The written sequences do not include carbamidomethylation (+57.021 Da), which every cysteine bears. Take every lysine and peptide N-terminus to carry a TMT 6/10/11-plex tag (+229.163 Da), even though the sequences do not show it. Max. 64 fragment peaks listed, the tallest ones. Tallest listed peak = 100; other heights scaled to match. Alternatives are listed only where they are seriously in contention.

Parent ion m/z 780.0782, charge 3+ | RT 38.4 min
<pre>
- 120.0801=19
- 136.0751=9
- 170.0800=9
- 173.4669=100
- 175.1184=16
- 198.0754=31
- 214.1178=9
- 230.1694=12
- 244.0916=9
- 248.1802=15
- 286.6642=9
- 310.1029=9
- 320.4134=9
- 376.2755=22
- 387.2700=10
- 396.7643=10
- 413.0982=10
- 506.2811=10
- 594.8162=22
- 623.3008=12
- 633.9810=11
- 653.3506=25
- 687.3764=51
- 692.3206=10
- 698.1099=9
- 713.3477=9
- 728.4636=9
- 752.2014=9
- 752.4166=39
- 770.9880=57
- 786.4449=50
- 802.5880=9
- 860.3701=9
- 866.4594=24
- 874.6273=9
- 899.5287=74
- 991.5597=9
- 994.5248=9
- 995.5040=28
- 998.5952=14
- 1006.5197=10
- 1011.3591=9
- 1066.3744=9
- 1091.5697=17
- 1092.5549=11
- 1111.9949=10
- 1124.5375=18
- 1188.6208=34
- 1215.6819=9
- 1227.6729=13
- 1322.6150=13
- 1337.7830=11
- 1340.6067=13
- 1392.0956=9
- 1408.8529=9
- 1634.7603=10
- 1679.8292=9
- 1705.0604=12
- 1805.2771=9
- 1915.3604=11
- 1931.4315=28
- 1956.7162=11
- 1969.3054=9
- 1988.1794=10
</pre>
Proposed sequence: EFFVNEEDTVLVGQDLVR (high)
Modified residues: only the fixed ones
Theoretical neutral mass: 2337.2055 Da
Precursor mass error: +3.1 ppm
Matched intensity: 37%
Backbone bonds with an ion: 12 of 17
Source protein: dihydrolipoyllysine-residue succinyltransferase (CTHT_0048180, G0SAX9)
Position in protein: 96-113
Observed mass: 2337.213 Da
Order not shown by the fragments: E1-F2, D8-T9, G13-D15, L16-V17
Peak assignments:
175.1184	y1
387.2700	y3
687.3764	y6
786.4449	y7
899.5287	y8
998.5952	y9
506.2811	b2
653.3506	b3
752.4166	b4
866.4594	b5
995.5040	b6
1124.5375	b7
1340.6067	b9
1322.6150	b9-H2O
120.0801	imm. F
230.1694	whole tag

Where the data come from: The sample material stems from Thermochaetoides thermophila. Sample details: strain: CGMCC 3.17990; material: mycelium; medium: CCM medium; time: 3 days growth; temperature: 30, 50 and 55 °C mixed in one TMT set; fraction: 7. Enzyme: trypsin. These are HCD spectra acquired on Q Exactive Plus.